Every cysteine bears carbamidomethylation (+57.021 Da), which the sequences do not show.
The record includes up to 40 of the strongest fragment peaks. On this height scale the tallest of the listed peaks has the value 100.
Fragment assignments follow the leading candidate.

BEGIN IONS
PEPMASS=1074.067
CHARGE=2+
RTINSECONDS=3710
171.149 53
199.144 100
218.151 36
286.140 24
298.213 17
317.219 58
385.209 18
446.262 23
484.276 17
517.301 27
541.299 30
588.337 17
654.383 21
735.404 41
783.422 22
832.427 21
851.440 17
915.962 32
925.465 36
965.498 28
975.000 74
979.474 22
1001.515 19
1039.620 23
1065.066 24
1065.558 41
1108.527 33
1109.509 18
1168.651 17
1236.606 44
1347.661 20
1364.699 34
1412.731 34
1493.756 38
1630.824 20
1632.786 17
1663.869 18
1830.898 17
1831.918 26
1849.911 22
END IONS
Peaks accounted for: 218.151 y2 | 317.219 y3 | 446.262 y4 | 517.301 y5 | 588.337 y6 | 735.404 y7 | 979.474 y9 | 1108.527 y10 | 1236.606 y11 | 1364.699 y12 | 1493.756 y13 | 1663.869 y15 | 832.427 y15(2+) | 1849.911 y17 | 925.465 y17(2+) | 975.000 y18(2+) | 199.144 b2 | 298.213 b3 | 484.276 b5 | 541.299 b6 | 654.383 b7 | 783.422 b8 | 1039.620 b10 | 1168.651 b11 | 1412.731 b13 | 1630.824 b15 | 851.440 b16(2+) | 1830.898 b17 | 915.962 b17(2+) | 965.498 b18(2+) | 1347.661 y12-NH3 | 1831.918 y17-H2O | 171.149 a2 | 1065.066 prec-H2O(2+) | 1065.558 prec-NH3(2+) | 286.140 internal VGE | 385.209 internal VVGE
Proposed sequence: VVVGEGIEKKEEDFAAEVAK, probability 99%
Chemical formula: C95H155N23O33
Monoisotopic mass: 2146.1158 Da
Matched intensity: 95%
Bond coverage: 15 of 19
Taxon: Paracoccus denitrificans
Observed mass: 2146.119 Da
Residues the ladder does not order: G4-E5, E12-D13, A19-K20

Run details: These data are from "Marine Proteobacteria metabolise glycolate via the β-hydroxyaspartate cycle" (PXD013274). Species sampled: Paracoccus denitrificans PD1222. Recorded for this sample: strain: PD1222; material: cells; time: mid-exponential phase; extract: SDS lysate, tryptic peptides (SP3). The peptides result from digestion with trypsin. The measurements were made on Q Exactive.